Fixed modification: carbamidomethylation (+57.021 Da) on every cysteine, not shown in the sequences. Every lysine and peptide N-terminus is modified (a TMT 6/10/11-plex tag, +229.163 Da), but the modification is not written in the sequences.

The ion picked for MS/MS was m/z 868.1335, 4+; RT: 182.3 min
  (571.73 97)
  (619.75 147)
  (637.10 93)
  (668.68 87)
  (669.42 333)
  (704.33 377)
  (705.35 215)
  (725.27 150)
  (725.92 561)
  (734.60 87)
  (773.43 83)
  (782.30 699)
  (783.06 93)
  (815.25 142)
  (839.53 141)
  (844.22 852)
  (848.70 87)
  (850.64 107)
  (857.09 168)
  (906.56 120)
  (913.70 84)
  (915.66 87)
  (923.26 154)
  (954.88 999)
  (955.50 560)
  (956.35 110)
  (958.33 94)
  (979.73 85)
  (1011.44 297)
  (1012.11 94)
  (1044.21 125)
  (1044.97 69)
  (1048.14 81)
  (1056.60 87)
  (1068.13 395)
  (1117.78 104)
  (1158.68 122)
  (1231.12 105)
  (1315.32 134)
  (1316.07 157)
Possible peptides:
1. QDSDS[Phospho]DVVDIEEAEHDFMGEAHPVVFSR (35%)
2. QDS[Phospho]DSDVVDIEEAEHDFMGEAHPVVFSR (25%)
3. something else (40%)
Measured neutral mass: 3468.505 Da
Peak annotations (best match): 955.50: b_23^3 or b_24-H3PO4^3 | 704.33: y_6 | 705.35: y_6 M+1 | 815.25: y_14^2 | 1315.32: b_21^2 | 1044.21: y_18^2 | 958.33: b_7-H3PO4 | 1056.60: b_7 | 979.73: y_17^2

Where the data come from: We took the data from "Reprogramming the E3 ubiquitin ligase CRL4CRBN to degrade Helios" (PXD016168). Sample: Homo sapiens. Conditions of this sample: run type: fraction series; strain: Jurkat; material: cells; health: T-cell acute lymphoblastic leukemia cell line; time: 4 hours; tmt channels: vehicle (DMSO) x3, ALV1 1 µM, ALV2 1 µM; fraction: 2. The proteins underwent trypsin digestion. Mass spectrometer: Orbitrap Fusion Lumos. Fragmentation method: CID. Expect fragment mass errors of up to 0.5 m/z.